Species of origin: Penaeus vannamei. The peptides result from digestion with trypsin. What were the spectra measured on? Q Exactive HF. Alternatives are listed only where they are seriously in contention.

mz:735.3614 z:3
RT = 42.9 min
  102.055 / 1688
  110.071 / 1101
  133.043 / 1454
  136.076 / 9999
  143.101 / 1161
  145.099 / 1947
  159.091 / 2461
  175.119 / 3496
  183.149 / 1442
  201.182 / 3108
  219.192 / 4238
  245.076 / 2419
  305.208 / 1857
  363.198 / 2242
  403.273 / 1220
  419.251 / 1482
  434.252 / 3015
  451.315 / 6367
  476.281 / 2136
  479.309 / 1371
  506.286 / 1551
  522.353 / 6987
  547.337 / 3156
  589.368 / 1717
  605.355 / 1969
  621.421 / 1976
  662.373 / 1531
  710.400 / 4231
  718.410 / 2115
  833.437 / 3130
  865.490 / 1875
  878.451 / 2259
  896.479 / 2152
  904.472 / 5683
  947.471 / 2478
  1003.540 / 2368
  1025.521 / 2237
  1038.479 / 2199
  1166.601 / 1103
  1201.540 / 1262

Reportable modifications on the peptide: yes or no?
Affirmative: an iTRAQ 8-plex tag on the N-terminus and carbamidomethylation on C7.

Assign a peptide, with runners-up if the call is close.
[iTRAQ8plex]-NSVGSEC[Carbamidomethyl]YVADEIITSR (prob. 0.99)

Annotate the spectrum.
m/z 102.055: immonium E
m/z 133.043: immonium C(cam)
m/z 136.076: immonium Y
m/z 175.119: y1
m/z 245.076: internal DE
m/z 363.198: y3
m/z 419.251: b1
m/z 476.281: y4
m/z 506.286: b2
m/z 589.368: y5
m/z 605.355: b3
m/z 662.373: b4
m/z 718.410: y6
m/z 833.437: y7
m/z 878.451: b6
m/z 904.472: y8
m/z 1003.540: y9
m/z 1038.479: b7
m/z 1166.601: y10
m/z 1201.540: b8

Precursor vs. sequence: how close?
Calculated m/z 735.3651 implies an error of -5.0 ppm.

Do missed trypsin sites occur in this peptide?
Missed sites: 0.

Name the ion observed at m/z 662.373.
m/z 662.373 = b4; the first 4 residues (NSVG), charge 1+.

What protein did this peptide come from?
Putative aminopeptidase W07G4.4 (C7M84_016655, A0A3R7M2D5), residues 229 to 245.